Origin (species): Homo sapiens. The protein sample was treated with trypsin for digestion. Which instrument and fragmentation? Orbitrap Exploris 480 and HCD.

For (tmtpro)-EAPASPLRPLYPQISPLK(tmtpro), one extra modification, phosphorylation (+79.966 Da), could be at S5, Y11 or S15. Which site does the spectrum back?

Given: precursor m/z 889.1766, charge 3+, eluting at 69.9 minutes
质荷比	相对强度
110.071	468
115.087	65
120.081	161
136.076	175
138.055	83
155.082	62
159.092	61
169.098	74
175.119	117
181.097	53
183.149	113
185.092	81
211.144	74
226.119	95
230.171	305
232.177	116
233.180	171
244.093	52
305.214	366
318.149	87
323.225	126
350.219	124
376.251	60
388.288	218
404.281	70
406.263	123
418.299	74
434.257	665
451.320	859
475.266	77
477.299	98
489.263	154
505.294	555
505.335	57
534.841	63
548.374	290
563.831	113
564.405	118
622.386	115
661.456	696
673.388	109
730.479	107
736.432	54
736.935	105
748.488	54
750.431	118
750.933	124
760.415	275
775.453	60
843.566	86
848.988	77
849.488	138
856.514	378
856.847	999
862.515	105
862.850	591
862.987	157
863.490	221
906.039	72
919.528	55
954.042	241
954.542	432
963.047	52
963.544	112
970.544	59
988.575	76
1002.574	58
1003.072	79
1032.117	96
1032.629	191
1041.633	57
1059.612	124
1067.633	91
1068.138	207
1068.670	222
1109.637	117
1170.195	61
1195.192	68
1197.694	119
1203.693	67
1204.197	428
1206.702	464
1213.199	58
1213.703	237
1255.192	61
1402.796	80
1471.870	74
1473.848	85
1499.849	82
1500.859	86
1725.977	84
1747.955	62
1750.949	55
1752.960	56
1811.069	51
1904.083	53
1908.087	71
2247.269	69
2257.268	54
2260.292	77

Putting the modification on S15 matches b11(2+) at 750.431, b13(2+) at 862.987 and b11 at 1499.849; putting it on Y11 does not. The ions b11(2+) at 750.431, b5 at 760.415 and b13(2+) at 862.987 fit S15 and not S5. It sits on S15: (tmtpro)-EAPASPLRPLYPQIS(ph)PLK(tmtpro).

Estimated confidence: 0.90
Fragment ions: [(136.076, "immonium Y"), (305.214, "cleaved tag"), (406.263, "a1"), (434.257, "b1"), (451.320, "y1"), (477.299, "a2"), (505.294, "b2"), (534.841, "y7-98(2+)"), (563.831, "b8(2+)"), (564.405, "y2"), (661.456, "y3"), (673.388, "b4"), (730.479, "y4-98"), (750.431, "b11(2+)"), (750.933, "b11(2+) isotope"), (760.415, "b5"), (843.566, "y5-98"), (856.514, "p-98(3+)"), (856.847, "p-98(3+) isotope"), (862.987, "b13(2+)"), (863.490, "b13(2+) isotope"), (919.528, "b14(2+)"), (954.042, "b15-98(2+)"), (954.542, "b15-98(2+) isotope"), (970.544, "b7"), (1002.574, "b16-98(2+)"), (1003.072, "b16-98(2+) isotope"), (1032.117, "y16-98(2+)"), (1067.633, "y17-98(2+)"), (1068.138, "y17-98(2+) isotope"), (1068.670, "y7-98"), (1109.637, "b8-17"), (1499.849, "b11"), (1500.859, "b11 isotope")]